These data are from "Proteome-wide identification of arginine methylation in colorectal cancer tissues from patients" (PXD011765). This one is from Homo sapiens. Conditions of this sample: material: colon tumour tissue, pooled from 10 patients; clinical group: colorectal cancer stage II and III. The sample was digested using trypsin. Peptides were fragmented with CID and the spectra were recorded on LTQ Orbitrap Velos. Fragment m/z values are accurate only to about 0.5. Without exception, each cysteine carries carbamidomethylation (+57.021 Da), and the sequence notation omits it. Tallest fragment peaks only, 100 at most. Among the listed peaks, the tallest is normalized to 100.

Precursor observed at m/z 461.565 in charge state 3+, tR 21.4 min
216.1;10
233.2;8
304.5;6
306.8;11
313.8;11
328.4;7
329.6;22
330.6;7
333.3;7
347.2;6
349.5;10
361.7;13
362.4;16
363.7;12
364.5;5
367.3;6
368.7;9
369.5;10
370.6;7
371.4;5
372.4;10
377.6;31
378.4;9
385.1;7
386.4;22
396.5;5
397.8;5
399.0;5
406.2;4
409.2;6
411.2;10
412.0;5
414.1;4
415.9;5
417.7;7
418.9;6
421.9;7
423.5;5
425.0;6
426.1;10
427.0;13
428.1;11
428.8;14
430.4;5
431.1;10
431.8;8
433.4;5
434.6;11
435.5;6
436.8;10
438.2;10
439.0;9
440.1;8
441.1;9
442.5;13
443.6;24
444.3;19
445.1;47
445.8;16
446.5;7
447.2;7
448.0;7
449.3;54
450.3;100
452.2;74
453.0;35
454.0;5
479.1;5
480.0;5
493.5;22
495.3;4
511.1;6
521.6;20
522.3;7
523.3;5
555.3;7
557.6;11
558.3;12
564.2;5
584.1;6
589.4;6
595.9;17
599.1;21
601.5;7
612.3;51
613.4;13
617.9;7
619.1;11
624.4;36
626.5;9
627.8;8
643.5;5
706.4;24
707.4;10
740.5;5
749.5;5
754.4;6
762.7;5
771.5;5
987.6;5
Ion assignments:
y(4): 449.3
y(5) +Y: 612.3
y(5)^2: 306.8
y(6) +Q: 740.5
y(11)^2: 599.1
b(6): 643.5
b(7) +Q: 771.5
b(11)^2: 619.1
y(3) or y(6)-NH3^2: 362.4
b(7)^2 or a(3): 386.4
y(5) M+1: 613.4
First choice: WGR[+14.0157]GTAQYSSQK
Assignment confidence: 0.98
Mods: methylation on R3 | Monoisotopic mass: 1381.6739 Da | Bond coverage: 5 of 11 | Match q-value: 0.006 | Protein: Plakophilin-2 (PKP2, Q99959) | Protein's organism: Homo sapiens | Order not shown by the fragments: G2-A6, S9-Q11